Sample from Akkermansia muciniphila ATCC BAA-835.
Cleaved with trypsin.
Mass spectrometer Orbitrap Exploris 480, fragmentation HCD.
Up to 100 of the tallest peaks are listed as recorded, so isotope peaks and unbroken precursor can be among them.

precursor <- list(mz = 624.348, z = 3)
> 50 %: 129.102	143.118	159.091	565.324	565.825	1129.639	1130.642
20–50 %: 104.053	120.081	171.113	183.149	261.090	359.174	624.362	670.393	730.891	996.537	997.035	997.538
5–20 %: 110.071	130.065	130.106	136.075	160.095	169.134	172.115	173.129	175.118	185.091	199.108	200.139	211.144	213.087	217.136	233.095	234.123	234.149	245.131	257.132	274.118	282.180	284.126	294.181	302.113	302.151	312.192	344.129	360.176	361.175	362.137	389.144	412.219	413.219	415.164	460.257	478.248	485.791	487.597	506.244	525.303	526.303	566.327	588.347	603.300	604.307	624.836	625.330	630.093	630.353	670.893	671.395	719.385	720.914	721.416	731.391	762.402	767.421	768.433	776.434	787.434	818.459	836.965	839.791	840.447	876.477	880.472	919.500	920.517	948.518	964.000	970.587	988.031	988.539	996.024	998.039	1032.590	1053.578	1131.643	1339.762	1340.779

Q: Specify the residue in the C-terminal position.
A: Arginine, R.

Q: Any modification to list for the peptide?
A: No modification to report.

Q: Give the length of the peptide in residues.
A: 17 residues.

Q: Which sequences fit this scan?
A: AVMETPIPLTVMGKLDR
Estimated probability: 90%

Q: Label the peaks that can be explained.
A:
m/z 104.05: imm. M
m/z 143.12: a2
m/z 171.11: b2
m/z 172.12: b2 M+1
m/z 175.12: y1
m/z 294.18: int TPI-H2O
m/z 302.15: b3
m/z 312.19: int TPI
m/z 344.13: int MET-H2O
m/z 362.14: int MET
m/z 460.26: y8²⁺
m/z 565.32: y10²⁺
m/z 565.83: y10²⁺ M+1
m/z 566.33: y10²⁺ M+2
m/z 588.35: y5
m/z 670.39: y12²⁺
m/z 670.89: y12²⁺ M+1
m/z 671.40: y12²⁺ M+2
m/z 719.39: y6
m/z 720.91: y13²⁺
m/z 721.42: y13²⁺ M+1
m/z 776.43: y14-H2O²⁺
m/z 818.46: y7
m/z 840.45: b16-NH3²⁺
m/z 919.50: y8
m/z 1032.59: y9
m/z 1053.58: b10
m/z 1129.64: y10
m/z 1130.64: y10 M+1
m/z 1131.64: y10 M+2
m/z 1339.76: y12

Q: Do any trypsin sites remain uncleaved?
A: The count is 1, after K14.